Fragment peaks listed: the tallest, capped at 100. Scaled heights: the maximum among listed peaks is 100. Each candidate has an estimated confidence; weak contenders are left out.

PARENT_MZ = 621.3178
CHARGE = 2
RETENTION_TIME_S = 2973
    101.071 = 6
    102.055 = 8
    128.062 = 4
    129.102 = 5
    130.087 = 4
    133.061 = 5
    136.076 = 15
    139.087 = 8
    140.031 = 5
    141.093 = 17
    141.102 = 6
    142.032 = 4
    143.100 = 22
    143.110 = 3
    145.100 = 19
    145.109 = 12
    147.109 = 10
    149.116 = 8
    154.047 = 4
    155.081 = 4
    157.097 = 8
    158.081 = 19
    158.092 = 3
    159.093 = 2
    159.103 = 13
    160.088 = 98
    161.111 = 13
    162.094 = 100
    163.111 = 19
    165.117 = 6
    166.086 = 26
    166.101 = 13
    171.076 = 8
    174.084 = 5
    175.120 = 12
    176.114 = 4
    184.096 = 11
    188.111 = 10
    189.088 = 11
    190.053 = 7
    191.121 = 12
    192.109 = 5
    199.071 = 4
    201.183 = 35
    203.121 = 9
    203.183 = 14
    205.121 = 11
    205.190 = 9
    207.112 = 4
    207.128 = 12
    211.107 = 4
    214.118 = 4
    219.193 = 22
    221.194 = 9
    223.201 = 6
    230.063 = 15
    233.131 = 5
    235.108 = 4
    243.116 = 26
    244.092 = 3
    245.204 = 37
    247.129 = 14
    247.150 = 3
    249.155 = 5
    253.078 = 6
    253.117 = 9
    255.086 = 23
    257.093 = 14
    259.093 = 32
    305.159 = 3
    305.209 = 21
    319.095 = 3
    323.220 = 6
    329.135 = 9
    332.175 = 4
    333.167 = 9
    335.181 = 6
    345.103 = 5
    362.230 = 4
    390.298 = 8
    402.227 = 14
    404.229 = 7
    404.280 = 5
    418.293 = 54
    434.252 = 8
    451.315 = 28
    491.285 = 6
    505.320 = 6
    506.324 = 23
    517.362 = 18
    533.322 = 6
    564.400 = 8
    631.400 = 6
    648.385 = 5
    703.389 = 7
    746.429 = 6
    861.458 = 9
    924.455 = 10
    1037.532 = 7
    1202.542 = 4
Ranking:
1. (itraq8)-IVNDDQSF (more likely than not)
Precursor neutral mass: 1240.621 Da
Assigned peaks: y1 166.086 | y2 253.117 | b1 418.293 | b2 517.362 | b3 631.400 | b4 746.429 | b5 861.458 | y2-18 235.108 | a1 390.298 | Q immonium 101.071 | cleaved tag 305.209

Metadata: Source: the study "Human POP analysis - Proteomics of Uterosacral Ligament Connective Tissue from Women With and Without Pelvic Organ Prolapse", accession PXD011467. The analysed material came from Homo sapiens. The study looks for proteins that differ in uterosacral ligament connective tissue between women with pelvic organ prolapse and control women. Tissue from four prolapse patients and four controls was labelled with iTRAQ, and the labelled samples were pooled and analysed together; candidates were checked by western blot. The sample: material: uterosacral ligament connective tissue. Protein cleavage by trypsin. These spectra were measured on Q Exactive.